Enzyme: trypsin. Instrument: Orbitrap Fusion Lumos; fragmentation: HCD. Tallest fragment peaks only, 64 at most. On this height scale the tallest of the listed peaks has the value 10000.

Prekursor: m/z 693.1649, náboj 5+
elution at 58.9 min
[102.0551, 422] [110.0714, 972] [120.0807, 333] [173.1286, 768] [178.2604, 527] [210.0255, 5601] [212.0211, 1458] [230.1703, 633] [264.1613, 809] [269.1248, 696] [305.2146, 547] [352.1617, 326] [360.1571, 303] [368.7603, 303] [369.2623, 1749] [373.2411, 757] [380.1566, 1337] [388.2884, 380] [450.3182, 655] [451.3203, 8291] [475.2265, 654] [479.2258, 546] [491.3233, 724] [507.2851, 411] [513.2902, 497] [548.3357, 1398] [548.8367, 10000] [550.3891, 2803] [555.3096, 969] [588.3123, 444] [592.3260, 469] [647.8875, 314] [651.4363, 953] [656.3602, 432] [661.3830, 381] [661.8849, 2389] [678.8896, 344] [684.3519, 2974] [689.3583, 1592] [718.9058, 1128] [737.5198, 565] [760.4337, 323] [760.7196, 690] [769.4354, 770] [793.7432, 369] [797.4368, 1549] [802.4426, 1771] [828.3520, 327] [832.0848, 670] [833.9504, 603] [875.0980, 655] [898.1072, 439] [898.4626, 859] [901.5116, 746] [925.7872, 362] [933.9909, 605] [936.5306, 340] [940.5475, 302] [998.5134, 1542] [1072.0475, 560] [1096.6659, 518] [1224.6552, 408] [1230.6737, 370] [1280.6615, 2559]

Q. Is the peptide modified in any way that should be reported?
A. Yes, it is modified: a TMTpro tag on the N-terminus, a TMTpro tag on K1 and a TMTpro tag on K22.

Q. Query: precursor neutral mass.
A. (m/z − 1.00728) × 5 = 3460.788 Da.

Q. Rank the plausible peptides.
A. (+304.21)-K(+304.21)PFDPENTEEAEFHVDESTTVK(+304.21) - near certain, 99%

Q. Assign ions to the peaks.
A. {"y1 +K(+304.21)": 451.3203, "y2 +V": 550.3891, "y3 +T": 651.4363, "b1 +(+304.21)-K(+304.21)": 737.5198, "b1^2+": 369.2623, "b3^2+ +PF": 491.3233, "b4 +D": 1096.6659, "b4^2+": 548.8367, "b6^2+ +PE": 661.8849, "b7^2+ +N": 718.9058, "b8^2+ +T": 769.4354, "b9^2+ +E": 833.9504, "b11^2+ +EA": 933.9909, "b12^2+ +E": 998.5134, "b13^2+ +F": 1072.0475, "b14^3+ +H": 760.7196, "b15^3+ +V": 793.7432, "b16^3+ +D": 832.0848, "b17^3+ +E": 875.0980, "internal-HVD": 352.1617, "internal-PFD": 360.1571, "immonium E": 102.0551, "immonium H": 110.0714, "immonium F": 120.0807, "intact tag": 305.2146}

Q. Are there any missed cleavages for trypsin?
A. None present.

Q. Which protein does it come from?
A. Alpha-1-antitrypsin 1-1 (Serpina1a, P07758), residues 214 to 235; it is shared, with other genes numbering 1.